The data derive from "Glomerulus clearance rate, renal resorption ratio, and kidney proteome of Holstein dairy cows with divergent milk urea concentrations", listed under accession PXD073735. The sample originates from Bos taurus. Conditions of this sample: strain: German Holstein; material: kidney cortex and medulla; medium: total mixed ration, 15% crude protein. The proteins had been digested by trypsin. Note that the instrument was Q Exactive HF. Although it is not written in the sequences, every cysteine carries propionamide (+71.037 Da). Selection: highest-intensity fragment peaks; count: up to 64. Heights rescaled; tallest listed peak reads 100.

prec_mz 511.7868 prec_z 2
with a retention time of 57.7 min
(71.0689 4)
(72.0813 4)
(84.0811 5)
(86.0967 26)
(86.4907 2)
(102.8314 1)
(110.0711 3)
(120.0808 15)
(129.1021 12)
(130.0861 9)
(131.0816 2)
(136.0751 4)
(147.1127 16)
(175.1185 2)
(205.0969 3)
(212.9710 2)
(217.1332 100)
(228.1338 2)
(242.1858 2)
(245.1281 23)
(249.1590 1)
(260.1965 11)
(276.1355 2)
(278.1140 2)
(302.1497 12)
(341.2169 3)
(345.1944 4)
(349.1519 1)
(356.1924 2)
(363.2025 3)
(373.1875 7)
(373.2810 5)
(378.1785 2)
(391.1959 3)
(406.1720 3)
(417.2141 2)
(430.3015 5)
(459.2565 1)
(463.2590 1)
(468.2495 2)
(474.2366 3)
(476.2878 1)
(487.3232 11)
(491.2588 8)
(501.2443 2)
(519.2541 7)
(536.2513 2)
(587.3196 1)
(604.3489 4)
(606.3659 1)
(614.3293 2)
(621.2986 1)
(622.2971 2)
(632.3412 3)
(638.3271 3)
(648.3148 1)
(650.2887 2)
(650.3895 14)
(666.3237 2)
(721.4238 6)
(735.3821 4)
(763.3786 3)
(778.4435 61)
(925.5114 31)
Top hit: PFGAYGGLLK
Reliability: 0.99
Mods: none
Error: -0.6 ppm
Matched intensity: 84%
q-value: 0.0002
Termini: one end was not made by the enzyme
Order not shown by the fragments: none
What each peak is: imm. K-NH3 84.0811, imm. L/I 86.0967, imm. F 120.0808, y1-H2O 129.1021, y1-NH3 130.0861, imm. Y 136.0751, y1 147.1127, internal-FG 205.0969, a2 217.1332, internal-GGL 228.1338, y2-H2O 242.1858, b2 245.1281, y2 260.1965, internal-FGA 276.1355, internal-YGG 278.1140, b3 302.1497, internal-GGLL 341.2169, a4 345.1944, internal-GAYG 349.1519, b4 373.1875, y3 373.2810, internal-YGGL 391.1959, y4 430.3015, y9²⁺ 463.2590, y5 487.3232, b5 536.2513, a7 622.2971, b7 650.2887, y6 650.3895, y7 721.4238, a8 735.3821, b8 763.3786, y8 778.4435, y9 925.5114